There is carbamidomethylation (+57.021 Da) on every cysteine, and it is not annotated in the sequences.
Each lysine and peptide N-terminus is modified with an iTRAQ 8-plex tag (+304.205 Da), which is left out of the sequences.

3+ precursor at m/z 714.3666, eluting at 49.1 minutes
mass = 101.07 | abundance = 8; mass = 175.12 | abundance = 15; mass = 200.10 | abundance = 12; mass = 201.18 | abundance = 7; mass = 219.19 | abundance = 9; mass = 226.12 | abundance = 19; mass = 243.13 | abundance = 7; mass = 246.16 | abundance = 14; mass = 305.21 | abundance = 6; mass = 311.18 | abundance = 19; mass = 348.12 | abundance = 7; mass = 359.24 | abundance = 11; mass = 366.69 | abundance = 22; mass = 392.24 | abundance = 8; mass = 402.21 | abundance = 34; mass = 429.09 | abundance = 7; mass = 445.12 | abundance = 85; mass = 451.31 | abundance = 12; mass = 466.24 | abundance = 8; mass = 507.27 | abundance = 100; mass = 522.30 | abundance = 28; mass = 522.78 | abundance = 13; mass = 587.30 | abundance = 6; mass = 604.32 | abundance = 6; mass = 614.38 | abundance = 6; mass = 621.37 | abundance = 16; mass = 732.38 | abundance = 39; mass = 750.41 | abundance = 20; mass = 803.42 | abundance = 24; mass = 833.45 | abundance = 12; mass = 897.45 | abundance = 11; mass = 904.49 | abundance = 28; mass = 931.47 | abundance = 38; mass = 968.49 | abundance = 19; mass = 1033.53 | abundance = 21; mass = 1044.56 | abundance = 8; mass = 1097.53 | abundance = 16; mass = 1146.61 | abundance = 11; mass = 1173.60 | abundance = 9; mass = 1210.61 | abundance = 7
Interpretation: SDPQAQLEAM[Oxidation]EVYLAR
Estimated confidence: 99%
Chemical formula: C85[13C]7H149N24[15N]O31S
Monoisotopic mass: 2140.0777 Da
Bond coverage: 15 of 15
Measured neutral mass: 2140.078 Da
Order not fixed by the main ion series: none
Labelled peaks:
y1	175.12
y2	246.16
y3	359.24
y4	522.30
y5	621.37
y6	750.41
y7	897.45
y8	968.49
y9	1097.53
y10	1210.61
b1	392.24
b2	507.27
b3	604.32
b4	732.38
b5	803.42
b6	931.47
b7	1044.56
b8	1173.60
y7-CH4SO	833.45
y8-CH4SO	904.49
y9-CH4SO	1033.53
y10-CH4SO	1146.61
internal QA	200.10
internal PQ	226.12
internal LE	243.13
internal EAM[Oxidation]	348.12
Imm-Q	101.07
intact tag	305.21

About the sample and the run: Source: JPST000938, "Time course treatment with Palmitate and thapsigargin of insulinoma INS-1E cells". The sample analysed here came from Rattus rattus. Sample conditions: material: INS-1E insulinoma cells; strain: INS-1E. Proteolytic enzyme: trypsin. MS/MS on LTQ Orbitrap Velos, fragmentation by HCD.